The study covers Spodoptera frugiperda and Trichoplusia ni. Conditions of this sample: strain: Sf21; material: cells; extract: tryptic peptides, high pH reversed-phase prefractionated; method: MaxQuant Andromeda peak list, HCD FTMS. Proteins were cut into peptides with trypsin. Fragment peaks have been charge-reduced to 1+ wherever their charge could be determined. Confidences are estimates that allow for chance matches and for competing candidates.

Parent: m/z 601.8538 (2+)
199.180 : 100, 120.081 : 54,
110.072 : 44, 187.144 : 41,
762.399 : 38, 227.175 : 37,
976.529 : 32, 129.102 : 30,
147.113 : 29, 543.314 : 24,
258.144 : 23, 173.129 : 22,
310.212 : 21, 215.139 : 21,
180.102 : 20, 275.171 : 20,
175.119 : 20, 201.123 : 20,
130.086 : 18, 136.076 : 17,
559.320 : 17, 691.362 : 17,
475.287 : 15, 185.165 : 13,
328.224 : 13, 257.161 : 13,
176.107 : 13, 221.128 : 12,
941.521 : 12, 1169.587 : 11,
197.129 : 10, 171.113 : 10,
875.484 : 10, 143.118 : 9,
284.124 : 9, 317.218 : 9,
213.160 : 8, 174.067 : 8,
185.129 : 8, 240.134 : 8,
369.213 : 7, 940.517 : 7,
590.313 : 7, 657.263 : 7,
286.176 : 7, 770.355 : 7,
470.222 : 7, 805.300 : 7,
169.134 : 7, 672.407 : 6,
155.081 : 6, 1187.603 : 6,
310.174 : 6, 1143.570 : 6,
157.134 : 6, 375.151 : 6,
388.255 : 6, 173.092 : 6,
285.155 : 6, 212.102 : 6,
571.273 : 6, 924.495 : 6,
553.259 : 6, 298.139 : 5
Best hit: IITIATDSIQK
Est. probability: 99%
Other candidates: none
Molecular formula: C53H95N13O18 | Matched intensity: 44% | Bonds covered: 9 of 10
Fragment ions: 129.102 y1-H2O+, 130.086 y1-NH3+, 147.113 y1+, 199.180 a2+, 227.175 b2+, 257.161 y2-H2O+, 258.144 y2-NH3+, 275.171 y2+, 286.176 TIA internal, 310.212 b3-H2O+, 328.224 b3+, 375.151 ATDS internal, 388.255 y3+, 475.287 y4+, 590.313 y5+, 691.362 y6+, 762.399 y7+, 875.484 y8+, 976.529 y9+